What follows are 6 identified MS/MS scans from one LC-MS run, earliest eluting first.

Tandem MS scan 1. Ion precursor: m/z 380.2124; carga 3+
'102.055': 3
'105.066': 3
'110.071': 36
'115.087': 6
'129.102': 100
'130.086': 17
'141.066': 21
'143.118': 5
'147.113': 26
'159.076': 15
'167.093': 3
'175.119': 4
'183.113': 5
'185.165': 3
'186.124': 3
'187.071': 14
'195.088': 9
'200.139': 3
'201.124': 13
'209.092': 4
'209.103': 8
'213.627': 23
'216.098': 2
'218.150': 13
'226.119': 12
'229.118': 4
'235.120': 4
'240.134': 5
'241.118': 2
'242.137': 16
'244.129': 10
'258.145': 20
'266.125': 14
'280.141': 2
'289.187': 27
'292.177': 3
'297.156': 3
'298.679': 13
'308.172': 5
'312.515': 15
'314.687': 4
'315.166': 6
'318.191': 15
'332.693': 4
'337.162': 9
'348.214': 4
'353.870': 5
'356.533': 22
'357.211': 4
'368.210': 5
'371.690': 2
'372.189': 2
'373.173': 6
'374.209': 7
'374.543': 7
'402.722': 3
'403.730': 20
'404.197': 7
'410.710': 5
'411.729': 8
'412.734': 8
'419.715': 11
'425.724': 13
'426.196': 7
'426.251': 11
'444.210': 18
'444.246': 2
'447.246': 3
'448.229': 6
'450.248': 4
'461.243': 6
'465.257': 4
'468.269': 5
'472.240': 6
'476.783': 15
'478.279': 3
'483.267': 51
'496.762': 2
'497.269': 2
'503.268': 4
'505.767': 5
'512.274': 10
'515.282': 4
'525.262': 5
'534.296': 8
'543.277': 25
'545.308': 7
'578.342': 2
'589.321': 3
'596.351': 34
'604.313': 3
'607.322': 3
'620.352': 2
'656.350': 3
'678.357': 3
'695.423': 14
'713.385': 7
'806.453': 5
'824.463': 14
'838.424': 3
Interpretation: ADKEVLGHAAK
Probability correct: 99%
Fragment assignments: 147.11 [y1] | 218.15 [y2] | 289.19 [y3] | 426.25 [y4] | 213.63 [y4++] | 483.27 [y5] | 242.14 [y5++] | 596.35 [y6] | 298.68 [y6++] | 695.42 [y7] | 348.21 [y7++] | 824.46 [y8] | 412.73 [y8++] | 476.78 [y9++] | 318.19 [y9+++] | 534.30 [y10++] | 356.53 [y10+++] | 187.07 [b2] | 315.17 [b3] | 444.21 [b4] | 543.28 [b5] | 713.39 [b7] | 425.72 [b8++] | 461.24 [b9++] | 496.76 [b10++] | 129.10 [y1-H2O] | 130.09 [y1-NH3] | 200.14 [y2-H2O] | 201.12 [y2-NH3] | 806.45 [y8-H2O] | 403.73 [y8-H2O++] | 468.27 [y9-NH3++] | 297.16 [b3-H2O] | 426.20 [b4-H2O] | 525.26 [b5-H2O] | 159.08 [a2] | 515.28 [a5] | 374.21 [precursor-H2O+++] | 167.09 [internal-GH-CO] | 195.09 [internal-GH] | 209.10 [internal-HA] | 229.12 [internal-EV] | 240.13 [internal-KE-H2O] | 244.13 [internal-DK] | 258.15 [internal-KE] | 266.13 [internal-GHA] | 280.14 [internal-HAA] | 308.17 [internal-LGH] | 337.16 [internal-GHAA] | 357.21 [internal-KEV] | 373.17 [internal-DKE] | 472.24 [internal-DKEV] | 102.06 [imm E] | 110.07 [imm H] | 374.54 [precursor-H2O+++ 13C]

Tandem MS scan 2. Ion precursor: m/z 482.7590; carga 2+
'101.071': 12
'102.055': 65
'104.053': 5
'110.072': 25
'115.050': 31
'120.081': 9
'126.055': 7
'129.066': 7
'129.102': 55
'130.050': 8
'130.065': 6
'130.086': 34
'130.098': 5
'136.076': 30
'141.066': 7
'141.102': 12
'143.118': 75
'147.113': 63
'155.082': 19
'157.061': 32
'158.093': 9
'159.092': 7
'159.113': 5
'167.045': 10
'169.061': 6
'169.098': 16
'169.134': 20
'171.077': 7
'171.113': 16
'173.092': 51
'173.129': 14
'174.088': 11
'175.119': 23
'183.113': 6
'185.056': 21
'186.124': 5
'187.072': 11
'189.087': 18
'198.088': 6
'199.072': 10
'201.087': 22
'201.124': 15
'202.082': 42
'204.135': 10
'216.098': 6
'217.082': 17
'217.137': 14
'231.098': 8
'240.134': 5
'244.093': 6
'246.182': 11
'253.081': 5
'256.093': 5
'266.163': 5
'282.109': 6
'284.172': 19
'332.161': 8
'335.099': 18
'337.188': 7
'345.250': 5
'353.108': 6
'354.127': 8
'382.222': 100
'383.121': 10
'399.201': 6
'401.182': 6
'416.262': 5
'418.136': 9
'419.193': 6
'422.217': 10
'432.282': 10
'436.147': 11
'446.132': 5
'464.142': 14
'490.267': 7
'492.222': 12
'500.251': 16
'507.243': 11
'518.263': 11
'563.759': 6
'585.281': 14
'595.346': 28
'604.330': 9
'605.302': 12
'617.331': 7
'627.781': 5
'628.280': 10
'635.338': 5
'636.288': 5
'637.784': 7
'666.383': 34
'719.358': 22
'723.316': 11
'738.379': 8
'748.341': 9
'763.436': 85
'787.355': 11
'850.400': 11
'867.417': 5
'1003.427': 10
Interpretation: SNPAYSVVK
Probability correct: 99%
Fragment assignments: 147.11 [y1] | 246.18 [y2] | 345.25 [y3] | 432.28 [y4] | 595.35 [y5] | 666.38 [y6] | 763.44 [y7] | 382.22 [y7++] | 202.08 [b2] | 129.10 [y1-H2O] | 130.09 [y1-NH3] | 185.06 [b2-NH3] | 282.11 [b3-NH3] | 174.09 [a2] | 332.16 [internal-PAY] | 419.19 [internal-PAYS] | 518.26 [internal-PAYSV] | 617.33 [internal-PAYSVV] | 136.08 [imm Y]

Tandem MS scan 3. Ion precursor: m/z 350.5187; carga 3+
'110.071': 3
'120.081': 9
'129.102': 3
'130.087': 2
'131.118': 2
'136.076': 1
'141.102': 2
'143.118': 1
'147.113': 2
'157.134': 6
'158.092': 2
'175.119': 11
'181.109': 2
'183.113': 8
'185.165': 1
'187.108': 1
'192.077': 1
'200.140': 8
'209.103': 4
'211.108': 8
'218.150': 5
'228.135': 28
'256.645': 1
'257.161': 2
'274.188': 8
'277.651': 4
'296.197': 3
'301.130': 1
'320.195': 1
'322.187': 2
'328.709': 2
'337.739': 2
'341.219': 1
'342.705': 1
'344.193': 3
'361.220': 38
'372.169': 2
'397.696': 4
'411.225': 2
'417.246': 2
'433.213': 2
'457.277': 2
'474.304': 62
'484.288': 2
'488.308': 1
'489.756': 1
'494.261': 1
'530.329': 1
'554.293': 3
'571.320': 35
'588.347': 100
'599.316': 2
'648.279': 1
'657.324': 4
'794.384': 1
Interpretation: ALAHYFEAK
Probability correct: 90%
Fragment assignments: 147.11 [y1] | 218.15 [y2] | 494.26 [y4] | 657.32 [y5] | 794.38 [y6] | 397.70 [y6++] | 433.21 [y7++] | 489.76 [y8++] | 129.10 [y1-H2O] | 130.09 [y1-NH3] | 200.14 [y2-H2O] | 157.13 [a2] | 110.07 [imm H] | 120.08 [imm F] | 136.08 [imm Y]

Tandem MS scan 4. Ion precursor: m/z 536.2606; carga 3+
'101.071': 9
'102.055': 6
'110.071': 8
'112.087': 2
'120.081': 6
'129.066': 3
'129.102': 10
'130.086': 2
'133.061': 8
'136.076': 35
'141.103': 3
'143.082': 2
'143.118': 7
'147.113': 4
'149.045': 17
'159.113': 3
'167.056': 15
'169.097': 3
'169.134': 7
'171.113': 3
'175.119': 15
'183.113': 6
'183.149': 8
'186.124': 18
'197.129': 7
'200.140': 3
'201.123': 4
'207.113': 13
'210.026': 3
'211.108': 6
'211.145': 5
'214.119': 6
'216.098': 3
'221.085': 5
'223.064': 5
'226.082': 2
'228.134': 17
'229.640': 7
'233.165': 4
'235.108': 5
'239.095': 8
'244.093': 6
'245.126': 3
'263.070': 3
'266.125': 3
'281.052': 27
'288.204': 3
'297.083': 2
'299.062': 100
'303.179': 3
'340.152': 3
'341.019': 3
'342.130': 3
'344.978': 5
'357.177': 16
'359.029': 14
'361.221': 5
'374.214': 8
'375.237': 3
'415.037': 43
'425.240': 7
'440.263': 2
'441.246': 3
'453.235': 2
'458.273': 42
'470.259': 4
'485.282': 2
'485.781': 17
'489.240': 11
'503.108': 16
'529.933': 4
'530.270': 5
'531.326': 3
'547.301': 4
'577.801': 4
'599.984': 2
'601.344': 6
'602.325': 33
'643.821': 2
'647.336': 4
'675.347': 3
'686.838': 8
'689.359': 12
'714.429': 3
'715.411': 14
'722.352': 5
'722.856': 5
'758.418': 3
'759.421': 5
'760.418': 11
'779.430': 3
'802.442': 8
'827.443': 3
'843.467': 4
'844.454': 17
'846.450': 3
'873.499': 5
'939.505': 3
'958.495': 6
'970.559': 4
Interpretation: YASMNTHLGIEQSR
Probability correct: 90%
Fragment assignments: 175.12 [y1] | 689.36 [y6] | 802.44 [y7] | 939.51 [y8] | 470.26 [y8++] | 577.80 [y10++] | 686.84 [y12++] | 722.35 [y13++] | 235.11 [b2] | 245.13 [y2-NH3] | 207.11 [a2] | 101.07 [imm Q] | 102.06 [imm E] | 110.07 [imm H] | 112.09 [imm R-NH3] | 136.08 [imm Y] | 722.86 [y13++ 13C]

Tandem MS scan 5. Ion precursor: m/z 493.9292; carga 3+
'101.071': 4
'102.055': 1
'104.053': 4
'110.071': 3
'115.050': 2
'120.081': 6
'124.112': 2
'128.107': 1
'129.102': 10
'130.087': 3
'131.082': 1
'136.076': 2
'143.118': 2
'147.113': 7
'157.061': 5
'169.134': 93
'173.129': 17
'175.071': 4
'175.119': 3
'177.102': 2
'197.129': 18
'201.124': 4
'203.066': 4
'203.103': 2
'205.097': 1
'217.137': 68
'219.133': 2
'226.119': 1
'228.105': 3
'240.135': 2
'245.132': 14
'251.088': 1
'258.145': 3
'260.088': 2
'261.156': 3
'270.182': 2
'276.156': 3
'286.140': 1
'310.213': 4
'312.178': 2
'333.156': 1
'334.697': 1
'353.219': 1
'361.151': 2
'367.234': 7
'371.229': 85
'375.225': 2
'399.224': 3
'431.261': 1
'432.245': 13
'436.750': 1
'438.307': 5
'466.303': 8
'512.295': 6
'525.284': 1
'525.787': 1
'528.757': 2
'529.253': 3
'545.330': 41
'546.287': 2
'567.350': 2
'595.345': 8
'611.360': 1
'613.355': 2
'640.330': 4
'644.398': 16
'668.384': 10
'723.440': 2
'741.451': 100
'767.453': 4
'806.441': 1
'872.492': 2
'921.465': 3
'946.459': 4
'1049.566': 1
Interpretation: TVTEKDFLDAVNK
Probability correct: 90%
Fragment assignments: 147.11 [y1] | 261.16 [y2] | 131.08 [y2++] | 431.26 [y4] | 546.29 [y5] | 806.44 [y7] | 921.47 [y8] | 1049.57 [y9] | 525.28 [y9++] | 640.33 [y11++] | 201.12 [b2] | 129.10 [y1-H2O] | 130.09 [y1-NH3] | 173.13 [a2] | 102.06 [imm E] | 120.08 [imm F]

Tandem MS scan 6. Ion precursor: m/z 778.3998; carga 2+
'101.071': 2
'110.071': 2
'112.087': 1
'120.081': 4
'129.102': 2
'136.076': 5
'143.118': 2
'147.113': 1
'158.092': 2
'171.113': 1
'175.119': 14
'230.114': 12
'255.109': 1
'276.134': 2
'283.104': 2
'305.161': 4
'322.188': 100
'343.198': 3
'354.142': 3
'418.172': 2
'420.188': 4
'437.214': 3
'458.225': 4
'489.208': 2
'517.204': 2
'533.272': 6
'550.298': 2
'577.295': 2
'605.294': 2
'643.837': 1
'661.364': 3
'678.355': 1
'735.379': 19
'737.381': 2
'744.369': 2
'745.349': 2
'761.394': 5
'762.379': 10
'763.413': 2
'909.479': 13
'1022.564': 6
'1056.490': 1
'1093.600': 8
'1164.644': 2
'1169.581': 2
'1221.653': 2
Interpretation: YGNGAAIFTTSGVAAR
Probability correct: 90%
Fragment assignments: 175.12 [y1] | 661.36 [y7] | 909.48 [y9] | 1022.56 [y10] | 1093.60 [y11] | 1164.64 [y12] | 1221.65 [y13] | 158.09 [y1-NH3] | 517.20 [b6-NH3] | 112.09 [imm R-NH3] | 120.08 [imm F] | 136.08 [imm Y]

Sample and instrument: Experimental condition: organism: Phelipanche ramosa; material: seeds. Proteins were cut into peptides with trypsin. MS2 spectra: HCD, acquired on Orbitrap Exploris 240.